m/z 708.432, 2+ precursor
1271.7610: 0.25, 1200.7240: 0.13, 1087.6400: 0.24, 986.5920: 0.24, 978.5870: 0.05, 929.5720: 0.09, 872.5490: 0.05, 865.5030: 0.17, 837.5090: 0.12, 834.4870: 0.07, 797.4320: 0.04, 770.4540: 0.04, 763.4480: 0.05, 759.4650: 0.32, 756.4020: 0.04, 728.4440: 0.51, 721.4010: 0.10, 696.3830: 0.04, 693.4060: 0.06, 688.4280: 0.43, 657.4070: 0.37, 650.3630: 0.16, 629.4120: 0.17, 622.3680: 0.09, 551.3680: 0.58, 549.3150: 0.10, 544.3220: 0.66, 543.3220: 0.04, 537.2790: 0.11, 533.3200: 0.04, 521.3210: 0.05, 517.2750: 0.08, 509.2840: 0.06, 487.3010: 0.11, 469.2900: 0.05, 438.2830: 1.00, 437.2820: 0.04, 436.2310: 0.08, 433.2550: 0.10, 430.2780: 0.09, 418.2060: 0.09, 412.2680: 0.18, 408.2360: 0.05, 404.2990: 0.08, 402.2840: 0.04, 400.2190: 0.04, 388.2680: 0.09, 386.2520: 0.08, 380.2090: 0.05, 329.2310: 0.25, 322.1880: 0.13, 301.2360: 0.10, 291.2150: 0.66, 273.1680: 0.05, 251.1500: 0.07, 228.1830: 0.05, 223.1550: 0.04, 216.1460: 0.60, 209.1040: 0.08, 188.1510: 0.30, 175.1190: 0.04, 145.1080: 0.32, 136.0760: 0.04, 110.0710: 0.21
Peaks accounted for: 110.0710 [Imm-H], 145.1080 [intact tag], 188.1510 [a1], 209.1040 [internal AH], 216.1460 [b1], 223.1550 [internal HL-CO], 251.1500 [internal HL], 291.2150 [y1], 301.2360 [a2], 322.1880 [internal IAH], 329.2310 [b2], 402.2840 [a3], 412.2680 [b3-H2O], 430.2780 [b3], 433.2550 [b8++], 438.2830 [y2], 469.2900 [b4-H2O], 487.3010 [b4], 544.3220 [b5], 551.3680 [y3], 629.4120 [a6], 657.4070 [b6], 688.4280 [y4], 728.4440 [b7], 759.4650 [y5], 837.5090 [a8], 865.5030 [b8], 872.5490 [y6], 929.5720 [y7], 978.5870 [b9], 986.5920 [y8], 1087.6400 [y9], 1200.7240 [y10]
First choice: (itraq4)-ALTGGIAHLFK(itraq4)
Estimated confidence: 0.99
PTMs: an iTRAQ 4-plex tag on the N-terminus and an iTRAQ 4-plex tag on K11; Bonds covered: 10 of 10; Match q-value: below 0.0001; Protein: Dihydrolipoyl dehydrogenase, mitochondrial (Dld, O08749); Observed mass: 1414.849 Da; Residues the ladder does not order: none

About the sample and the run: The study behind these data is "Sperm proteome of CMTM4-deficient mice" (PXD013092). Sample origin: Mus musculus. Conditions of this sample: material: sperm; itraq mix: Cmtm4 knockout and wild type. enzyme=trypsin. The experiment used Q Exactive as its mass spectrometer.